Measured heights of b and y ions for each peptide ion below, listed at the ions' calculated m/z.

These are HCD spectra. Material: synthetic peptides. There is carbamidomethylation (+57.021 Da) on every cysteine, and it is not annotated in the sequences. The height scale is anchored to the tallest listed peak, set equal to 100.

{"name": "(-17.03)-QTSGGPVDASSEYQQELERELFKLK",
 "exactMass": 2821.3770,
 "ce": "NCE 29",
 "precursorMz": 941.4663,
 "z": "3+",
 "masses": [147.113,213.087,260.197,300.119,357.140,388.292,389.247,414.162,467.298,511.215,535.360,588.361,610.283,648.444,652.882,716.912,725.310,777.487,780.941,796.347,862.473,883.379,926.994,970.510,1014.026,1049.544,1062.631,1107.058,1156.592,1205.118,1233.629,1304.757,1432.816],
 "heights": [7,2,15,3,36,17,1,100,2,33,10,2,29,4,2,3,5,1,4,4,10,1,6,17,35,38,2,73,9,17,2,2,3],
 "annotation": ["y1","b2","y2","b3","b4","y3","y6++","b5","y7++","b6","y4","y9++","b7","y5","y10++","y11++","b8","y6","y12++","b9","y13++","b10","y14++","y15++","y16++","y17++","y8","y18++","y19++","y20++","y21++","y10","y11"]}

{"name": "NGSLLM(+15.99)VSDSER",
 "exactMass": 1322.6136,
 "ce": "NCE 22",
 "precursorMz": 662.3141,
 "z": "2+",
 "masses": [172.072,175.119,259.104,304.162,372.188,391.194,420.182,476.724,485.272,506.221,533.266,576.782,593.253,605.293,632.307,692.321,731.376,818.408,839.356,933.435,952.440,1065.525,1149.509,1152.557],
 "heights": [18,8,29,5,27,14,2,16,27,24,17,20,82,17,18,63,22,5,100,4,81,30,2,7],
 "annotation": ["b2","y1","b3","y2","b4","y3","y7++","y8++","b5","y4","y9++","y10++","y5","y11++","b6","y6","b7","b8","y7","b9","y8","y9","b11","y10"]}

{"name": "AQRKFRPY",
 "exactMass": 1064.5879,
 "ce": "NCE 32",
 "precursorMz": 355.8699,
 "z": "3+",
 "masses": [182.081,200.103,279.134,316.187,355.703,356.204,394.238,433.753,435.235,484.299,497.783,582.303,631.367,710.398],
 "heights": [3,3,38,3,2,12,3,23,18,5,100,39,1,20],
 "annotation": ["y1","b2","y2","b5++","y5++","b3","b6++","y6++","y3","b4","y7++","y4","b5","y5"]}

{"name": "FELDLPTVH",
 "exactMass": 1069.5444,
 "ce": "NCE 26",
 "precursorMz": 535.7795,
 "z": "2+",
 "masses": [156.077,255.145,277.118,356.193,390.202,397.724,453.246,505.229,566.330,618.313,681.357,794.441,923.483],
 "heights": [10,3,96,2,10,5,50,14,28,5,42,100,12],
 "annotation": ["y1","y2","b2","y3","b3","y7++","y4","b4","y5","b5","y6","y7","y8"]}

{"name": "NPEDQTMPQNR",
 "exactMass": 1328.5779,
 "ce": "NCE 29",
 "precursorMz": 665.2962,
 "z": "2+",
 "masses": [175.119,212.103,289.162,341.146,417.220,456.173,514.273,584.231,608.275,645.314,685.279,746.361,816.319,874.420,989.447,1118.490],
 "heights": [8,15,5,13,2,12,100,4,43,32,6,38,4,25,51,19],
 "annotation": ["y1","b2","y2","b3","y3","b4","y4","b5","y10++","y5","b6","y6","b7","y7","y8","y9"]}

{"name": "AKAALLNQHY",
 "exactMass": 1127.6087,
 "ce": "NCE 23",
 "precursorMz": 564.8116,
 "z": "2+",
 "masses": [182.081,200.139,271.176,319.140,342.214,447.199,455.298,465.246,474.275,529.293,561.242,568.382,674.326,682.425,787.410,810.483,858.447,929.484,947.542],
 "heights": [4,60,16,14,16,5,23,2,41,21,39,24,41,3,29,7,34,100,2],
 "annotation": ["y1","b2","b3","y2","b4","y3","b5","y8++","b9++","y9++","y4","b6","y5","b7","y6","b8","y7","y8","b9"]}

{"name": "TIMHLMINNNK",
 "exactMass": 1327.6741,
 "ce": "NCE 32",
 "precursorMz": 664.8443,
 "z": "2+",
 "masses": [147.113,215.139,261.156,346.180,364.185,375.199,477.749,483.238,489.242,492.258,534.770,557.778,596.323,602.326,614.320,727.363,733.366,840.447,846.450,954.490,983.509,1068.533,1114.550,1182.576],
 "heights": [28,90,28,6,9,22,1,64,47,100,2,69,57,34,6,35,75,17,74,11,38,7,27,3],
 "annotation": ["y1","b2","y2","b3","b6++","y3","b8++","b4","y4","y8++","b9++","y9++","b5","y5","y10++","b6","y6","b7","y7","b8","y8","b9","y9","b10"]}

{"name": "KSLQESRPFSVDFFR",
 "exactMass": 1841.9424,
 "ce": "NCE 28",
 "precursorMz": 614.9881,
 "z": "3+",
 "masses": [175.119,216.134,329.218,415.230,469.256,507.756,584.283,585.806,586.320,629.322,630.341,687.854,693.844,757.873,761.388,770.383,814.415,834.923,857.931,1014.504],
 "heights": [5,5,3,8,17,3,4,1,7,32,5,19,16,24,4,3,36,3,100,4],
 "annotation": ["y1","b2","b3","b7++","y3","y8++","y4","y9++","b5","y10++","b11++","b12++","y11++","y12++","b13++","y6","y13++","b14++","y14++","y8"]}

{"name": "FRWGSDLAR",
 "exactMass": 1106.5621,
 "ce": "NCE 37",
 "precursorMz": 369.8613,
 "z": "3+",
 "masses": [175.119,180.124,246.156,274.142,304.177,359.240,474.267,480.754,490.256,547.278,561.299,618.321,634.310,749.337,804.400],
 "heights": [79,2,100,2,39,68,30,5,5,13,7,7,4,13,2],
 "annotation": ["y1","y3++","y2","b4++","b2","y3","y4","y8++","b3","b4","y5","y6","b5","b6","y7"]}

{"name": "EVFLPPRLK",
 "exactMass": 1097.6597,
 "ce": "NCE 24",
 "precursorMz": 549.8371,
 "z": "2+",
 "masses": [147.113,229.118,305.705,362.247,376.187,435.782,485.316,489.271,513.351,610.404,723.488,870.556],
 "heights": [1,15,9,1,32,16,3,11,4,100,13,21],
 "annotation": ["y1","b2","y5++","y6++","b3","y7++","y8++","b4","y4","y5","y6","y7"]}

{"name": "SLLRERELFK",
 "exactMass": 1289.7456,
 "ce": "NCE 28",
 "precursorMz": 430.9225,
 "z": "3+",
 "masses": [147.113,201.123,294.181,346.708,378.230,442.751,499.293,545.822,572.827,599.351,602.364,997.579],
 "heights": [19,6,4,3,4,41,56,19,100,3,6,1],
 "annotation": ["y1","b2","y2","y5++","b6++","b7++","b8++","y8++","b9++","b5","y9++","b8"]}

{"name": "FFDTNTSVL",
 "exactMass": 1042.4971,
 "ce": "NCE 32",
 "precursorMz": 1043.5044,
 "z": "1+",
 "masses": [231.170,295.144,318.202,410.171,511.219,625.262,726.309,813.341],
 "heights": [8,67,3,100,52,32,26,12],
 "annotation": ["y2","b2","y3","b3","b4","b5","b6","b7"]}